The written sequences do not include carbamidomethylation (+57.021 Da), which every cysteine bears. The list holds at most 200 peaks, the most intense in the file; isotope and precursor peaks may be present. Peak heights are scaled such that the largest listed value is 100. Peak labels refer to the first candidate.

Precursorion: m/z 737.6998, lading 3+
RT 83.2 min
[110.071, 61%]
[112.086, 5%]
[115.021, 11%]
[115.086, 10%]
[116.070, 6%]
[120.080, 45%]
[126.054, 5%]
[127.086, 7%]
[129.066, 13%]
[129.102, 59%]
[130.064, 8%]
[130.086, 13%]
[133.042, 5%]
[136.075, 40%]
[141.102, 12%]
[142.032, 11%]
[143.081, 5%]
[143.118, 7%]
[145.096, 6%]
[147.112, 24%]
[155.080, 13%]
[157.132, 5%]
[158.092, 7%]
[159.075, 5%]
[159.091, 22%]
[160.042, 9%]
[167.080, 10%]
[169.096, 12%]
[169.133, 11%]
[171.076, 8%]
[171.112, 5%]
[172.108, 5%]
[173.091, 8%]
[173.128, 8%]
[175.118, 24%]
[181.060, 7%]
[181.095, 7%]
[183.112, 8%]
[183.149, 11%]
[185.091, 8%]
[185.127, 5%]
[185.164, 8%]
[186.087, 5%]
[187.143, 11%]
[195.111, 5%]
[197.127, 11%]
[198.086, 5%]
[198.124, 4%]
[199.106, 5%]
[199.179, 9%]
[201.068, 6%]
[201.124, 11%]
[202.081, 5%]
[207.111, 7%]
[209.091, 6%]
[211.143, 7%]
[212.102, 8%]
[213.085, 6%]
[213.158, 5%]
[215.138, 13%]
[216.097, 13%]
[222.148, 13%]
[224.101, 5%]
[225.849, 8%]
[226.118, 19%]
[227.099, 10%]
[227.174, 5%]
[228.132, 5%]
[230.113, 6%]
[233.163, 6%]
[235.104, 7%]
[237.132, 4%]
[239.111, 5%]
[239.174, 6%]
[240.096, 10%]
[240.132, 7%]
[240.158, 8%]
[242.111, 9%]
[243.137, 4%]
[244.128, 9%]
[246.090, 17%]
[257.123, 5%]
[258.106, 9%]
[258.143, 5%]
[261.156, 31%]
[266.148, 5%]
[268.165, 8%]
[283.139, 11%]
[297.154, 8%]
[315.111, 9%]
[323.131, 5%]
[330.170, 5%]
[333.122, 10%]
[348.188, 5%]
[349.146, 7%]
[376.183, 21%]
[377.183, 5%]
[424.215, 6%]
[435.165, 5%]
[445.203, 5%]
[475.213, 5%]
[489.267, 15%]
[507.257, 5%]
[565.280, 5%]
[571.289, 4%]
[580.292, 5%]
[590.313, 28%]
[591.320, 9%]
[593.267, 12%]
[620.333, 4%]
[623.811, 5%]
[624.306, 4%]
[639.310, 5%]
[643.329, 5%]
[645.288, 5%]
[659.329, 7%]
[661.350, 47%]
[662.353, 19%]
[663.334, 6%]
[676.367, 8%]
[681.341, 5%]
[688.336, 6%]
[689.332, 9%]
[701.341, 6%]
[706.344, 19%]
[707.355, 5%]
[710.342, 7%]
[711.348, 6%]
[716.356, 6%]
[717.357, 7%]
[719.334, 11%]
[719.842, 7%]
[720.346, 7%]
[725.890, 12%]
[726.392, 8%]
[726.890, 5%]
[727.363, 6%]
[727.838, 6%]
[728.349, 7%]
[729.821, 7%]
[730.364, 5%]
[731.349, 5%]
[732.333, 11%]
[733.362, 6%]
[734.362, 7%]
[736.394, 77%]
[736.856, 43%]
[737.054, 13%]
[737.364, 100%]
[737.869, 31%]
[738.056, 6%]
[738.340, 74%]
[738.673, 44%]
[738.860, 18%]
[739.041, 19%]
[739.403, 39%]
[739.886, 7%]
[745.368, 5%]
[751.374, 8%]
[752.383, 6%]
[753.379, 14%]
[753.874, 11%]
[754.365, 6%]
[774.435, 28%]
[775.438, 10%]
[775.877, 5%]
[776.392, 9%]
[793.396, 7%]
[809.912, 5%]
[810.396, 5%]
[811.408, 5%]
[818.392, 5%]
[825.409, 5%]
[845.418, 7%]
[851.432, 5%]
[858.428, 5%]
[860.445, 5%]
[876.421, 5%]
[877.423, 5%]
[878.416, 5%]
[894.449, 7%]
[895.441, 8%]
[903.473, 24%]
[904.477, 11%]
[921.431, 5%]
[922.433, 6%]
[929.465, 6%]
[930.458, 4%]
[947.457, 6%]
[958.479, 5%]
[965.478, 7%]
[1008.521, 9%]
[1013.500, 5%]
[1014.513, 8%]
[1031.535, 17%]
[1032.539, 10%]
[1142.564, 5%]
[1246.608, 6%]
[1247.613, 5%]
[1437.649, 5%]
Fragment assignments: 120.08 [imm(F)], 129.10 [y_1-H2O], 130.09 [y_1-NH3], 147.11 [y_1], 244.13 [y_2-NH3], 246.09 [b_2], 261.16 [y_2], 315.11 [b_3-H2O], 333.12 [b_3], 348.19 [int. SFL], 376.18 [y_3], 377.18 [y_3 isotope], 489.27 [y_4], 571.29 [y_10-H2O++], 590.31 [y_5], 591.32 [y_5 isotope], 623.81 [y_11++], 659.33 [y_12++], 661.35 [y_6], 662.35 [y_6 isotope], 689.33 [b_6-NH3], 701.34 [y_13-NH3++], 753.38 [y_14++], 774.44 [y_7], 775.44 [y_7 isotope], 793.40 [b_7], 809.91 [y_15++], 876.42 [b_8-H2O], 877.42 [b_8-H2O isotope], 903.47 [y_8], 904.48 [y_8 isotope], 947.46 [b_9-H2O], 965.48 [b_9], 1014.51 [y_9-NH3], 1031.54 [y_9], 1032.54 [y_9 isotope], 1142.56 [y_10-NH3]
Candidates:
  MNSFLLSTASQQEIATLDNK (confidence 0.99)
Modified residues: none; Formula: C94H155N25O34S; Monoisotopic mass: 2210.0889 Da; Cleavages seen: 16 of 19; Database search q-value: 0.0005; Protein's organism: Homo sapiens; Precursor neutral mass: 2210.078 Da; Specificity: one end was not made by the enzyme

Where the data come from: The sample is from Homo sapiens. Sample conditions: strain: Expi293F; material: purified recombinant PBAF complex bound to acetylated nucleosome; treatment: DSS cross-linking with ADP-BeF3. Proteins were subjected to digestion with trypsin. Mass spectrometer Q Exactive, fragmentation HCD.